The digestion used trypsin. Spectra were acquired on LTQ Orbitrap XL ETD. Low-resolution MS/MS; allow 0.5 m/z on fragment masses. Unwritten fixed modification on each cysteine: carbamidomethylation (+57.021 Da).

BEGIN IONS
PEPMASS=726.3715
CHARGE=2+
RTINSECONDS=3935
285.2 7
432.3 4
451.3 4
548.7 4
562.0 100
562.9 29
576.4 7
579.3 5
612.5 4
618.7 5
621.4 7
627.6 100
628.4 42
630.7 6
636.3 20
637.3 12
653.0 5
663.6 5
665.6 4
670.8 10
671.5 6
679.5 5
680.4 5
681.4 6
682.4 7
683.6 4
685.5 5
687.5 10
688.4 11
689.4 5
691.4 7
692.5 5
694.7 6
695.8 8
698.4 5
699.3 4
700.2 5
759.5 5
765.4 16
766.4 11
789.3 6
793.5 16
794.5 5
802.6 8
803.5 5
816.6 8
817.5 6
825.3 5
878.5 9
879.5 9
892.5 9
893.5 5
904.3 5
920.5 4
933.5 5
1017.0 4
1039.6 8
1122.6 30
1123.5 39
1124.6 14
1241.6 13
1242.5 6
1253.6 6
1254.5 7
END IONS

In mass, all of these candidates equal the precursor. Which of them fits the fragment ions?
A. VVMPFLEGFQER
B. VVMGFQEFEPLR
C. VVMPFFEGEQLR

Answer: A

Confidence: 99%
Annotation: 432.3 is y3, 579.3 is y4, 636.3 is y5, 765.4 is y6, 878.5 is y7, 1122.6 is y9, 562.0 is y9(2+), 1253.6 is y10, 627.6 is y10(2+), 687.5 is b6, 816.6 is b7